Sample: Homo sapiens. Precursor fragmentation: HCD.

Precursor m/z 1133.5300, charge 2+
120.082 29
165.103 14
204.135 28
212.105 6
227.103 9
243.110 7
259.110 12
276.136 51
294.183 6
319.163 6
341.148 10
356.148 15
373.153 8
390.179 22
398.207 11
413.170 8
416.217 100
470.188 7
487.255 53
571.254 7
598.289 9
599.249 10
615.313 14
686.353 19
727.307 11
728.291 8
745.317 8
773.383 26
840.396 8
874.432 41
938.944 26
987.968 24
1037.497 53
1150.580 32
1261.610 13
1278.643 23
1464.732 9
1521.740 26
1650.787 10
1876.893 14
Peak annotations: 120.08 is imm F, 204.14 is y2, 212.11 is int(NP), 227.10 is int(PE), 243.11 is int(QN), 259.11 is b2-NH3, 276.14 is b2, 319.16 is y3, 341.15 is int(NPE), 356.15 is int(PEE), 373.15 is b3-NH3, 390.18 is b3, 398.21 is y4-H2O, 413.17 is int(PEEG), 416.22 is y4, 470.19 is int(NPEE), 487.26 is y5, 598.29 is y6-NH3, 599.25 is b5-NH3, 615.31 is y6, 686.35 is y7, 727.31 is b6-H2O, 728.29 is b6-NH3, 745.32 is b6, 773.38 is y8, 874.43 is y9, 938.94 is y17^2, 1037.50 is y10, 1150.58 is y11, 1261.61 is y12-NH3, 1278.64 is y12, 1464.73 is y13, 1521.74 is y14, 1650.79 is y15, 1876.89 is y17
Possible identities: {"FQNPEEGWQLYTSAQAPDGK": "99%"}
Modifications: none | Intensity explained: 92% | Cleavages seen: 16 of 19 | Protein match: Noelin-2 (OLFM2, O95897) | Taxon: Homo sapiens | Neutral mass: 2265.045 Da